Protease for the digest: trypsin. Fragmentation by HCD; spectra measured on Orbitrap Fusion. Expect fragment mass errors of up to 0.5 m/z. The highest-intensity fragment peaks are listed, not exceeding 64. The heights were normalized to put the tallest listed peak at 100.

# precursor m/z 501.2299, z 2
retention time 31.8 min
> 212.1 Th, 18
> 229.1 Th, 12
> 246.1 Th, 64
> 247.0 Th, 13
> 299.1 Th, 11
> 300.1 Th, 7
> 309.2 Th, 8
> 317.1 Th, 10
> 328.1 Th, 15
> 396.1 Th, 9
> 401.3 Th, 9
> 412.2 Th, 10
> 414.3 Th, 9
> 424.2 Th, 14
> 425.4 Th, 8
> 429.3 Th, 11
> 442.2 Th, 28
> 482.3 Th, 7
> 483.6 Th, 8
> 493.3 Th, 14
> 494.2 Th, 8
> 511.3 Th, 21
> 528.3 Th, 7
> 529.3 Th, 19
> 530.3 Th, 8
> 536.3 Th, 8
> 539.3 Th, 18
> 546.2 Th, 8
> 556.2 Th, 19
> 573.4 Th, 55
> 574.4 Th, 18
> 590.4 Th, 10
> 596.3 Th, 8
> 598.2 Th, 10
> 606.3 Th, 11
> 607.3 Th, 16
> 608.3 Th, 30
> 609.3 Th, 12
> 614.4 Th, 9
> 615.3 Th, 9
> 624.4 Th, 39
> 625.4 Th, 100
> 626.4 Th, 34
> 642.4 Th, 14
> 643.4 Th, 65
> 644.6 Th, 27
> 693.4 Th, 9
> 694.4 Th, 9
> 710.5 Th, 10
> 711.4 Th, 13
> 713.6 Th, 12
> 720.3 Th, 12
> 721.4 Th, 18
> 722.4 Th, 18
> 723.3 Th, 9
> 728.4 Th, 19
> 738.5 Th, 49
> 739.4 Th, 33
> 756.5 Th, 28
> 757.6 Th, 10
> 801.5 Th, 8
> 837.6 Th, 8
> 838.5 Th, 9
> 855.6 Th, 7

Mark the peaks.
625.4 = b7-H2O+, 643.4 = b7+, 246.1 = y2+, 626.4 = b7-H2O+ iso1, 442.2 = b4+, 556.2 = b6+, 539.3 = b6-NH3+, 212.1 = b2+, 424.2 = b4-H2O+, 229.1 = y2-NH3+, 299.1 = a3+, 429.3 = y4-NH3+, 309.2 = b3-H2O+, 528.3 = a6+, 482.3 = b5-NH3+, 855.6 = b9+

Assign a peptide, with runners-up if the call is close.
1. NPDDGGSIVQ (99%)

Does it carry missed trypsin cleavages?
None were missed.